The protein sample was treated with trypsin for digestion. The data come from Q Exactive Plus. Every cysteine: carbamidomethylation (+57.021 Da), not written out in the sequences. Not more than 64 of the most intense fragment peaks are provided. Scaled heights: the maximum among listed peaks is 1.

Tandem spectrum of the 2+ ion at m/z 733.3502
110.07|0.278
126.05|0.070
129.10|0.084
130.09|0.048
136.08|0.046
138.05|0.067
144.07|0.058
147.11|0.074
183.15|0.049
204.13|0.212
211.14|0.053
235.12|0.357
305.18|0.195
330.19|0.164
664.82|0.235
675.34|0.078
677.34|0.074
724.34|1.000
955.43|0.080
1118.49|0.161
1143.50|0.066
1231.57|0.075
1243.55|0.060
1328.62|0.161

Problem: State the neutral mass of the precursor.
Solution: The value is 1464.686 Da, the product of (m/z − 1.00728) and 2.

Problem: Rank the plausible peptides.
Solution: HPLYYDGESVTGK
Certainty: near certain, 99%

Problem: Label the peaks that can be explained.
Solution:
- p-H2O^2, 724.34
- b2, 235.12
- imm. H, 110.07
- y12^2, 664.82
- y2, 204.13
- y3, 305.18
- b3-H2O, 330.19
- y10, 1118.49
- y12, 1328.62
- y1-H2O, 129.10
- y9, 955.43
- y11, 1231.57
- y7, 677.34
- y1, 147.11
- b10-H2O, 1143.50
- int PL, 211.14
- int PL-CO, 183.15
- y1-NH3, 130.09
- imm. Y, 136.08

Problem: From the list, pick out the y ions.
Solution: y1, y2, y3, y7, y9, y10, y11 and y12.

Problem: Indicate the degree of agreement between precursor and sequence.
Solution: A theoretical m/z of 733.3515 puts the error at -1.8 ppm.

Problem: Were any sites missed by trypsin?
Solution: None present.